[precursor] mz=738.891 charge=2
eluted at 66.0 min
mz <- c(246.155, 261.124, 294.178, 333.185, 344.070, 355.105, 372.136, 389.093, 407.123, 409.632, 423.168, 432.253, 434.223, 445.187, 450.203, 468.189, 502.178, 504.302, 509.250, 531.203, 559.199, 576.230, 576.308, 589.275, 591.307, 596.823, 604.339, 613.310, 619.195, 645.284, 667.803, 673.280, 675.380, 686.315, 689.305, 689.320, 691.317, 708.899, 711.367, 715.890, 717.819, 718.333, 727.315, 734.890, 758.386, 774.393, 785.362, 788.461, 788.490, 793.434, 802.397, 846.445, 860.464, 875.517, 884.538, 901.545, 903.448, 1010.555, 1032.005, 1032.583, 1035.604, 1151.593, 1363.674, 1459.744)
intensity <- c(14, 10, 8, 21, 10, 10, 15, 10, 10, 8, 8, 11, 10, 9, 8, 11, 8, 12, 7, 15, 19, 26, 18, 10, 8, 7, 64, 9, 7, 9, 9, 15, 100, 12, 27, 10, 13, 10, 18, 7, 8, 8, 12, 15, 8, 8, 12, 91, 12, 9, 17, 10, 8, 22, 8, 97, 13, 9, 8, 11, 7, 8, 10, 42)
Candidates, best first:
1. LGNC[+57.0215]MLLATAVSAR 99%
Calculated mass: 1475.7589 Da
Bond coverage: 10 of 13
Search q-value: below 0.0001
Annotation:
246.155	y2
333.185	y3
432.253	y4
445.187	b4
559.199	b5-NH3
576.230	b5
596.823	y11^2+
604.339	y6
675.380	y7
689.305	b6
774.393	a7
785.362	b7-NH3
788.461	y8
802.397	b7
901.545	y9
1032.583	y10
1363.674	y13

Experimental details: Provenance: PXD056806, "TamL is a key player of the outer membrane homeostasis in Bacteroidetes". Sampled organism(s): Flavobacterium johnsoniae. Recorded for this sample: medium: CYE medium. Proteins were subjected to digestion with trypsin. Instrument | timsTOF Pro.